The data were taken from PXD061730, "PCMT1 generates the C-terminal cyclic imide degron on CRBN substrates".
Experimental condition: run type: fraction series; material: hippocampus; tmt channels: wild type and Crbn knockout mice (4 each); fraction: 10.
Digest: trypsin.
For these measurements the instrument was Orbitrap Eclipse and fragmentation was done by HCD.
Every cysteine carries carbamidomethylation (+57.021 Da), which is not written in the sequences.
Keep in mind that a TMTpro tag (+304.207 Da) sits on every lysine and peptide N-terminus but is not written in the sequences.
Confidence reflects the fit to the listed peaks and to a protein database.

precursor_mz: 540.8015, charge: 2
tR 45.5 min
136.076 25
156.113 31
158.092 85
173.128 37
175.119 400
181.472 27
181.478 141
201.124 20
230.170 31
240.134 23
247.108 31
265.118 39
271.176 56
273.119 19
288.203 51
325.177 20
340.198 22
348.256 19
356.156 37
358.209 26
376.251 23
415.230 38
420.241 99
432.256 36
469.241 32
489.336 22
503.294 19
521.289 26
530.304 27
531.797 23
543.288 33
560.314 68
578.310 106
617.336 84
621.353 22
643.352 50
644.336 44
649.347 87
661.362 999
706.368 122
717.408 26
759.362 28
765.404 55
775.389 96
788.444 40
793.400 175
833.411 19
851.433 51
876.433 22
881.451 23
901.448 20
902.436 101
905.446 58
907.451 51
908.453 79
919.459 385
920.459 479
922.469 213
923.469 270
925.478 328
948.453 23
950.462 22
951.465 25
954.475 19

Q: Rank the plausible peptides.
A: DTGAGSIR
Chance of being right: 99%
Alternative assignments: nothing close

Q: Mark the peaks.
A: {"y1-NH3": 158.092, "int(SI-CO)": 173.128, "y1": 175.119, "int(SI)": 201.124, "y2-NH3": 271.176, "int(GAGS)": 273.119, "y2": 288.203, "y3-NH3": 358.209, "y4-NH3": 415.230, "b1": 420.241, "y4": 432.256, "y5": 503.294, "b2": 521.289, "precursor-H2O 2+": 531.797, "y6-NH3": 543.288, "y6": 560.314, "b3": 578.310, "a4": 621.353, "y7-H2O": 643.352, "y7-NH3": 644.336, "b4": 649.347, "y7": 661.362, "b5": 706.368, "a6": 765.404, "b6-H2O": 775.389, "b6": 793.400}

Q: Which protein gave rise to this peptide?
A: ATPase inhibitor, mitochondrial (Atp5if1, O35143, Mus musculus), residues 34 to 41.